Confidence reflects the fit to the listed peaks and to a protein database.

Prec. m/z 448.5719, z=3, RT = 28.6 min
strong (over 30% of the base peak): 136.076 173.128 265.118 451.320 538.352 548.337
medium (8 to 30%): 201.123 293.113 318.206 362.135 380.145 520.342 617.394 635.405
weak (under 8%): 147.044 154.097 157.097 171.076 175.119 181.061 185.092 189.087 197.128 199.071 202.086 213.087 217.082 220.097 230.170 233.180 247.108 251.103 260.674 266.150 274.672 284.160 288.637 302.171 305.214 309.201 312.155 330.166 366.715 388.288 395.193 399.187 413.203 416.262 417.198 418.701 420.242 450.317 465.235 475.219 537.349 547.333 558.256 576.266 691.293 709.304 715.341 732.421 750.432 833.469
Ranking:
* YESLTDPSK[TMTpro] (99%)
Modified residues: a TMTpro tag on K9
Explained intensity: 82%
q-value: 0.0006
Order taken from the database: Y1-E2, L4-T5
Interpreted peaks: 136.076 = immonium Y; 538.352 = y2+; 451.320 = y1+; 265.118 = a2+; 173.128 = int(SL-CO); 318.206 = y3++; 293.113 = b2+; 617.394 = y3-H2O+; 635.405 = y3+; 201.123 = int(SL); 520.342 = y2-H2O+; 380.145 = b3+; 362.135 = b3-H2O+; 217.082 = int(ES); 157.097 = int(PS-CO); 185.092 = int(PS); 199.071 = int(ES-H2O); 417.198 = int(SLTD); 284.160 = int(SLT-H2O); 309.201 = y3-H2O++; 312.155 = int(ESL-H2O); 732.421 = y4-H2O+; 709.304 = b6+; 305.214 = intact tag; 302.171 = int(SLT); 691.293 = b6-H2O+; 260.674 = y2-H2O++; 833.469 = y5-H2O+; 213.087 = int(DP); 475.219 = b4-H2O+; 330.166 = int(ESL); 189.087 = int(ES-CO); 750.432 = y4+; 576.266 = b5-H2O+; 366.715 = y4-H2O++

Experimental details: Biological source: Mus musculus. Experimental condition: extract: streptavidin-enriched biotinylated proteins; fraction: fraction 2. For digestion, trypsin was used. The technique used to fragment the peptides was HCD.